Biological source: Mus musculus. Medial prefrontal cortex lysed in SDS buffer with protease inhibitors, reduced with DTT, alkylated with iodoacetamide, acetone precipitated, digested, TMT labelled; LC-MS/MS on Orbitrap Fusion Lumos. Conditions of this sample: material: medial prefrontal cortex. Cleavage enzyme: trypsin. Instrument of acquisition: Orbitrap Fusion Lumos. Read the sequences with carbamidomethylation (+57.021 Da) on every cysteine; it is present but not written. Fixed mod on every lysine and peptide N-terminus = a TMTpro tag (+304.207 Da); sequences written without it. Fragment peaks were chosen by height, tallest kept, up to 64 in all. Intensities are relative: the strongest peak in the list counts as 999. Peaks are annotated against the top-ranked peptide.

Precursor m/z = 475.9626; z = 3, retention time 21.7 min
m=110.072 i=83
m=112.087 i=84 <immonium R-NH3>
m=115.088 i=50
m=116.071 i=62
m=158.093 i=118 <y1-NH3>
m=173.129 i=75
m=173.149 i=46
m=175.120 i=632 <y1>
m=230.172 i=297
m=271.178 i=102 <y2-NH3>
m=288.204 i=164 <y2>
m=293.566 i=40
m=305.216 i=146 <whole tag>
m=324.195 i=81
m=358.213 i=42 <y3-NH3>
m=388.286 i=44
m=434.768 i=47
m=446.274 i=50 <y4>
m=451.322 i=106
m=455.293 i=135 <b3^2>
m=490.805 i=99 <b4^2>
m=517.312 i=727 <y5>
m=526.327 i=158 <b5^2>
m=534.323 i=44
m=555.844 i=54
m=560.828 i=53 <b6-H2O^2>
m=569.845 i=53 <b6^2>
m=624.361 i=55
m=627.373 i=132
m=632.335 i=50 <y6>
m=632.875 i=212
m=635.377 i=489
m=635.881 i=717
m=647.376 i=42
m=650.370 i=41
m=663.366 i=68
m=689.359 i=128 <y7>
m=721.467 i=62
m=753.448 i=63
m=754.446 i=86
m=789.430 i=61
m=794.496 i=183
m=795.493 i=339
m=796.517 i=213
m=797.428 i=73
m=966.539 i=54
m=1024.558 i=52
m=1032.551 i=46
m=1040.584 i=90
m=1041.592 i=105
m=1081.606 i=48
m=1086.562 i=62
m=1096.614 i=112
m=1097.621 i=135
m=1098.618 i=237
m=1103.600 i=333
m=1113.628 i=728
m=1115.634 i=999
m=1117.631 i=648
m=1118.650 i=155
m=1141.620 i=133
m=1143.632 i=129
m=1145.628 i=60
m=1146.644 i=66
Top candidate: KGDAASLR
Conf.: almost certain, 99%
Modifications: only the fixed ones
Precursor error: +4.4 ppm
Intensity explained: 25%
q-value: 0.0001
Protein: Gem-associated protein 5 (Gemin5, Q8BX17)
Location: 1061-1068
Taxon: Mus musculus
Neutral mass: 1424.866 Da
Stretches of unproven order: none